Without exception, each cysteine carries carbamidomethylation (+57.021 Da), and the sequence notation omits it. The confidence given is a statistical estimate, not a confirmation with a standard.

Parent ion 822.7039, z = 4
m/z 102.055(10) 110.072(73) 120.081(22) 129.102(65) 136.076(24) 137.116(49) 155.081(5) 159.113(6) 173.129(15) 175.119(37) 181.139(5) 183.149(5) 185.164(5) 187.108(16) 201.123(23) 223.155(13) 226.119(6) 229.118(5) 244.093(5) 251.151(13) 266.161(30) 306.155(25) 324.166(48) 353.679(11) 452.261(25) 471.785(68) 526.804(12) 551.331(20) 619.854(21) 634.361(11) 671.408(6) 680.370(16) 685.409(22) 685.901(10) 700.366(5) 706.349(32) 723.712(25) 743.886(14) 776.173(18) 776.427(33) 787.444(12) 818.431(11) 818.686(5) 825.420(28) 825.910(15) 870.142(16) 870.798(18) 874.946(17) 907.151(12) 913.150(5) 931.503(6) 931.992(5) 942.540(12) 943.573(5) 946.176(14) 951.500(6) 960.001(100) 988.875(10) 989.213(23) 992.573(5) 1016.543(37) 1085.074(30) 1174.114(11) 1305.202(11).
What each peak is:
m/z 102.055: imm E
m/z 110.072: imm H
m/z 136.076: imm Y
m/z 155.081: internal GP
m/z 159.113: a2
m/z 175.119: y1
m/z 187.108: b2
m/z 201.123: internal VE-CO
m/z 223.155: internal HI-CO
m/z 229.118: internal VE
m/z 251.151: internal HI
m/z 266.161: internal HK
m/z 306.155: b3-H2O
m/z 324.166: b3
m/z 452.261: b4
m/z 471.785: y7^2
m/z 551.331: b5
m/z 619.854: b11-H2O^2
m/z 680.370: b6
m/z 685.409: b12^2
m/z 700.366: y12^2
m/z 723.712: y19^3
m/z 743.886: y13^2
m/z 776.173: y27^4
m/z 776.427: y27^4 M+1
m/z 818.431: precursor-NH3^4
m/z 818.686: precursor-NH3^4 M+1
m/z 825.420: y14^2
m/z 870.142: y23^3
m/z 874.946: y15^2
m/z 913.150: y24^3
m/z 931.503: y16^2
m/z 946.176: y25^3
m/z 951.500: y17-NH3^2
m/z 960.001: y17^2
m/z 988.875: y26^3
m/z 989.213: y26^3 M+1
m/z 1016.543: y18^2
m/z 1085.074: y19^2
Hits:
- SVHKVEPITKHIGLVYSGMGPDYRVLVHR [confident]
Mods: none | Intensity explained: 71% | Backbone bonds with an ion: 15 of 28 | Protein: Proteasome subunit alpha type-2 (PSMA2, P25787) | Organism: Homo sapiens | Residues whose order the peaks leave open: S1-V2, P7-K10, G18-D22, Y23-H28

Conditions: The sample material stems from Homo sapiens. The sample: strain: MCF-7; material: cell lysate; method: SILAC, Q Exactive; silac pair: MCF-7 vs MCF-7 control. Enzyme: trypsin. MS2 fragmentation method: HCD.